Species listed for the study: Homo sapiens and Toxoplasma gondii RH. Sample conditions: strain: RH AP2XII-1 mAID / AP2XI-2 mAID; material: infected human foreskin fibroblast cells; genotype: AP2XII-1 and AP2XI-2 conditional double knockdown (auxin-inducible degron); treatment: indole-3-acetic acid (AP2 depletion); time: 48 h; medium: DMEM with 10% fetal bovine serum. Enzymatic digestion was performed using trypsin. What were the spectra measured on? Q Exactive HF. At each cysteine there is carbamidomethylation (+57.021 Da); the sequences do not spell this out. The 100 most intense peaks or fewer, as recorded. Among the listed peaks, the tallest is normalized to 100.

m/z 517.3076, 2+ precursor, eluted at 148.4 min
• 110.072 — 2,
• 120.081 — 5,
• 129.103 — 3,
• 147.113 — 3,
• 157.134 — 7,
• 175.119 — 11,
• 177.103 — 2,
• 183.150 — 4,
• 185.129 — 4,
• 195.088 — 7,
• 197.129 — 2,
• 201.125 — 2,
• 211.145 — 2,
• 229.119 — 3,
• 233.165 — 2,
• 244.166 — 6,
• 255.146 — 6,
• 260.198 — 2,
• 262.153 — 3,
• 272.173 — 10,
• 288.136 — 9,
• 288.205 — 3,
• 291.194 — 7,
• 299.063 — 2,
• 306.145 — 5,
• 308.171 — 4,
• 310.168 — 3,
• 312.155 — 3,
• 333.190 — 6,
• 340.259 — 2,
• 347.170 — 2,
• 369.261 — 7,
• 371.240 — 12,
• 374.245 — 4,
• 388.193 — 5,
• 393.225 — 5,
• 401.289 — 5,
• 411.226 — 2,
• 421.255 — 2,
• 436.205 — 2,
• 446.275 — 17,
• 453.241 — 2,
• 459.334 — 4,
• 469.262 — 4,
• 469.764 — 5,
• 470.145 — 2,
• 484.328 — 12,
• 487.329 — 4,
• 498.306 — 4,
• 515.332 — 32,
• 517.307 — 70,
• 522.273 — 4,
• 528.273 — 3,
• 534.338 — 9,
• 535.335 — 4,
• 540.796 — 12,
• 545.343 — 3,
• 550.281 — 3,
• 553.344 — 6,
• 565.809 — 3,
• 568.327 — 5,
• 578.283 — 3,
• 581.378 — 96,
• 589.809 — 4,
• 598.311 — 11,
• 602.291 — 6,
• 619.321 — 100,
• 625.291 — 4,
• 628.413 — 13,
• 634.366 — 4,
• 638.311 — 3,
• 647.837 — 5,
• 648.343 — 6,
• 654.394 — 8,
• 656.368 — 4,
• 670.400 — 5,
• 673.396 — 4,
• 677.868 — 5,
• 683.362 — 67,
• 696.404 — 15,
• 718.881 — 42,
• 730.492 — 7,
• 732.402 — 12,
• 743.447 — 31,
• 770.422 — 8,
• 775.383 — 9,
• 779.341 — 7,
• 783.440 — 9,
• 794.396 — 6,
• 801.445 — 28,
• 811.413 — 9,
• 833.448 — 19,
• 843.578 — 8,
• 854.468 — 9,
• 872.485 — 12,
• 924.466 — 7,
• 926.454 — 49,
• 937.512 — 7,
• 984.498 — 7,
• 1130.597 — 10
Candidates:
#1 (pyro)-QIIDPIVPR (99%)
Modified residues: cyclisation to pyroglutamate on the N-terminus
Formula: C48H80N12O13
Calculated monoisotopic mass: 1032.5968 Da
Intensity explained: 24%
Bonds covered: 6 of 8
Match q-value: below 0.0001
Measured neutral mass: 1032.601 Da
Residues the ladder does not order: Q1-I3
Fragment assignments:
175.119  y1
197.129  a2
255.146  y2-NH3
272.173  y2
291.194  y5++
371.240  y3
436.205  b4-NH3
453.241  b4
484.328  y4
517.307  prec++
550.281  b5
581.378  y5
696.404  y6